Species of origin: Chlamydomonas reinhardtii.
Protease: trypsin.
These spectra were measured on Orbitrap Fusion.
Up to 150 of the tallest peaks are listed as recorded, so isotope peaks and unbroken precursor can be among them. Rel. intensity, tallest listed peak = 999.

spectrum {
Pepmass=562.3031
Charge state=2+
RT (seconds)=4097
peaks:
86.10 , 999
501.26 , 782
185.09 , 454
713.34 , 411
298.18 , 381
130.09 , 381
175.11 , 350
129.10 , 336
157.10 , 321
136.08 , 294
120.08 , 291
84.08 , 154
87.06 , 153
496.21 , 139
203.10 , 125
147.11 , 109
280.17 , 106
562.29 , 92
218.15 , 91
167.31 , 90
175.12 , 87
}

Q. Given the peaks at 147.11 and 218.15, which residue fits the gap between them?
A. The observed gap, 71.04, agrees with the residue mass of alanine (A), 71.04.

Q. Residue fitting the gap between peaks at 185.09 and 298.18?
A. Spacing 113.09 -> leucine or isoleucine (L/I), residue mass 113.08.

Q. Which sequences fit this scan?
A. SPILPDPADAK (99%)

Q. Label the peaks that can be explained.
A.
86.10: imm L/I
501.26: y5
185.09: b2
713.34: y7
298.18: b3
130.09: y1-NH3
129.10: y1-H2O
157.10: a2
84.08: imm K-NH3
496.21: int. PDPAD
147.11: y1
280.17: b3-H2O
218.15: y2

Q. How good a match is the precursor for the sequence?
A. Calculated m/z 562.3033 implies an error of -0.4 ppm.